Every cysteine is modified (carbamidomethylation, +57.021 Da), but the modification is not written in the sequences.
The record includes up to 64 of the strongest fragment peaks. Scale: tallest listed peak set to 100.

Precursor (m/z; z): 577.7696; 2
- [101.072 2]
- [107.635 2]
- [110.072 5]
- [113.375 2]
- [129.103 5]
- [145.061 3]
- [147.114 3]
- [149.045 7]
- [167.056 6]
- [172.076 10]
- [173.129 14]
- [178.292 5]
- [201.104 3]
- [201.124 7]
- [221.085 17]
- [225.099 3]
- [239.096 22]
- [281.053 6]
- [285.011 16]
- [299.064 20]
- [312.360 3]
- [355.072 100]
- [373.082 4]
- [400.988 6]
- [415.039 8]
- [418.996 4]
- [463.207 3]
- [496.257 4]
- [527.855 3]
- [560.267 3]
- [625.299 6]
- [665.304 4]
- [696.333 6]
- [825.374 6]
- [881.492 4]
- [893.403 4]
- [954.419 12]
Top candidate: SLEEAEAYSR
ID confidence: 0.99
Modifications: none
Share of listed intensity explained: 18%
Bonds covered: 6 of 9
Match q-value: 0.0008
Protein match: Keratin, type II cytoskeletal 80 (KRT80, Q6KB66)
Location: 266-275
Organism: Homo sapiens
Order taken from the database: S1-L2, A7-Y8, S9-R10
Ion assignments:
173.129 → a_2
954.419 → y_8
201.124 → b_2
696.333 → y_6
825.374 → y_7
625.299 → y_5
496.257 → y_4
893.403 → b_8

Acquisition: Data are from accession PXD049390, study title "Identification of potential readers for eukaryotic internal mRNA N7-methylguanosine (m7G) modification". Sampled organism(s): Homo sapiens. Sample conditions: strain: HepG2; material: cell lysate; extract: biotinylated RNA probe streptavidin pull-down; fraction: gel band 10. The proteins had been digested by trypsin. Measurements were performed with Orbitrap Fusion Lumos as the instrument.